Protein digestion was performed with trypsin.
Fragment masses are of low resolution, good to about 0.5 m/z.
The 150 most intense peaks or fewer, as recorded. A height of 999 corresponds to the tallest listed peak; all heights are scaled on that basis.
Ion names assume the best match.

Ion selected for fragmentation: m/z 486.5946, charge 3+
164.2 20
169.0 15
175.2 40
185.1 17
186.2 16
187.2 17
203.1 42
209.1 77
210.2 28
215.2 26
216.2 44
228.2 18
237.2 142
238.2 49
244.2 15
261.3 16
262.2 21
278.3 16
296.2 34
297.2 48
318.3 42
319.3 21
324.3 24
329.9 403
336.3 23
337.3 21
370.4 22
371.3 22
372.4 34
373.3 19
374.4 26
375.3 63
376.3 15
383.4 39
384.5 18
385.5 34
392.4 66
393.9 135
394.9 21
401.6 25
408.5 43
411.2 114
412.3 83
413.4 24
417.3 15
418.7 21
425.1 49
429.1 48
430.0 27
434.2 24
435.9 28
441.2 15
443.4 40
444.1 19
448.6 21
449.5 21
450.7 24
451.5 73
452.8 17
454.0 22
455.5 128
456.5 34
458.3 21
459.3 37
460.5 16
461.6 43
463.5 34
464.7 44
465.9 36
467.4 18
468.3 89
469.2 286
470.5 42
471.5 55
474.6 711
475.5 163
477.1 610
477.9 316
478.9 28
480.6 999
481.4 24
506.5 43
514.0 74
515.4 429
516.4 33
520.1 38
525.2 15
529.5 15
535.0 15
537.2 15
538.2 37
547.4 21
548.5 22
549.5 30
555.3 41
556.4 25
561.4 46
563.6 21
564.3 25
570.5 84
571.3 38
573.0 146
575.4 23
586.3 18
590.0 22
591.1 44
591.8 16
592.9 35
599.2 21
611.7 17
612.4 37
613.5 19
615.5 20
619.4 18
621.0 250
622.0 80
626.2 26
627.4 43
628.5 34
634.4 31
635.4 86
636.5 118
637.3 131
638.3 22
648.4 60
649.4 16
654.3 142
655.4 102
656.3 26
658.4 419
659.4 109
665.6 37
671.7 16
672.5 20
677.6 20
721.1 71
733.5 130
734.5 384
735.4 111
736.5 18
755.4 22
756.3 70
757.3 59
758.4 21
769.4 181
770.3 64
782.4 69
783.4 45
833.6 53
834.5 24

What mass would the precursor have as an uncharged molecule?
1456.762 Da, found by subtracting 1.00728 from the m/z and multiplying the difference by 3.

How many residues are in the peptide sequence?
It has 14 residues.

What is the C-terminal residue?
R, that is, arginine.

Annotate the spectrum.
175.2 y1
262.2 y2
329.9 y6(2+)
375.3 y3
376.3 y3 isotope
393.9 y7(2+)
411.2 b4-H2O
468.3 b5-H2O
469.2 b5-NH3
474.6 y4
475.5 y4 isotope
480.6 precursor-H2O(3+)
515.4 y10(2+)
561.4 y5
573.0 y11(2+)
637.3 y12(2+)
654.3 b7-H2O
658.4 y6
659.4 y6 isotope

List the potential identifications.
QGQDGSVKPSVLSR
ID confidence: 0.99

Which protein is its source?
Vacuolar protein sorting-associated protein 13A (A0A8W8JIM8), residues 1507 to 1520; number of other genes with the same peptide: 4.